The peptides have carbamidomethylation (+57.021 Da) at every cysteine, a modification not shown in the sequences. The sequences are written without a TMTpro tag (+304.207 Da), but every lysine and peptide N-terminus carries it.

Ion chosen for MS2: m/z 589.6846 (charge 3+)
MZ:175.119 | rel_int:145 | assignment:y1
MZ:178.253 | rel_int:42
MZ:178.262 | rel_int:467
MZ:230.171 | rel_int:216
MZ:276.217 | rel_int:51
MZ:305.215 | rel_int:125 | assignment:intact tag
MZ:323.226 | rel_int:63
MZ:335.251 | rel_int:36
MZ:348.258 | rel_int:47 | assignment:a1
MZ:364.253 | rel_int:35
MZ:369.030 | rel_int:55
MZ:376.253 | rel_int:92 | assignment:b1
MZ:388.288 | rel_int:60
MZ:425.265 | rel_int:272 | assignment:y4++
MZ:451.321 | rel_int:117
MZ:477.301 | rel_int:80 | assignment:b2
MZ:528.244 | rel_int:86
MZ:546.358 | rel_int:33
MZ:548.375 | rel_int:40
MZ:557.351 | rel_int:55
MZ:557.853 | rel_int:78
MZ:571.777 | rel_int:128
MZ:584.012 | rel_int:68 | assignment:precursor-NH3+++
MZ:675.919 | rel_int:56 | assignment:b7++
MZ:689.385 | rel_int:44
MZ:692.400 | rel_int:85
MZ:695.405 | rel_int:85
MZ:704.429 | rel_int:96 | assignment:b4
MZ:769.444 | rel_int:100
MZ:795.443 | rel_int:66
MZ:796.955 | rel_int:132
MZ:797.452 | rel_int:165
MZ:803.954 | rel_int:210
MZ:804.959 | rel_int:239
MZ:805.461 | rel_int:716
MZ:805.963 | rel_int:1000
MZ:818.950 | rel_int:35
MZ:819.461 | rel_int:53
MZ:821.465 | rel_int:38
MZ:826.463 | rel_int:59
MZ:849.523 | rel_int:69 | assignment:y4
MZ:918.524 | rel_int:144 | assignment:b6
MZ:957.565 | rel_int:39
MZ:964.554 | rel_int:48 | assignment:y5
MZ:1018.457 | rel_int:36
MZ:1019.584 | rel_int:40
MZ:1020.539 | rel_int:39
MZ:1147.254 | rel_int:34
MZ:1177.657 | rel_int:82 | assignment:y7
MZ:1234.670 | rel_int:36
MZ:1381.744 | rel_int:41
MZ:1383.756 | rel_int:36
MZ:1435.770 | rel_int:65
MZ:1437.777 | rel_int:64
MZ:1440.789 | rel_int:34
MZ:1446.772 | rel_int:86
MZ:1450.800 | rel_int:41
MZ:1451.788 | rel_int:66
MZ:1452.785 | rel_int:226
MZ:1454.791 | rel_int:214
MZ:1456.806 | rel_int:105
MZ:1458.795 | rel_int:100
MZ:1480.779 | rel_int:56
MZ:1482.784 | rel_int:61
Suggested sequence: ATLNVDKQNR
Match confidence: 99%
Mods: only the fixed ones
Elemental formula: C63[13C]14H133N19[15N]4O23
Share of listed intensity explained: 18%
Backbone bonds with an ion: 8 of 9
Protein: Synaptosomal-associated protein 47 (Snap47, Q8R570)
Taxon: Mus musculus
Measured neutral mass: 1766.032 Da

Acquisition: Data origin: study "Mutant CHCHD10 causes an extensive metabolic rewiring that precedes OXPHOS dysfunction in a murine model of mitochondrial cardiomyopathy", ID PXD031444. The sample derives from Mus musculus. The sample: material: heart. Peptides were generated by digestion with trypsin. Acquisition details: instrument Orbitrap Fusion Lumos, fragmentation HCD.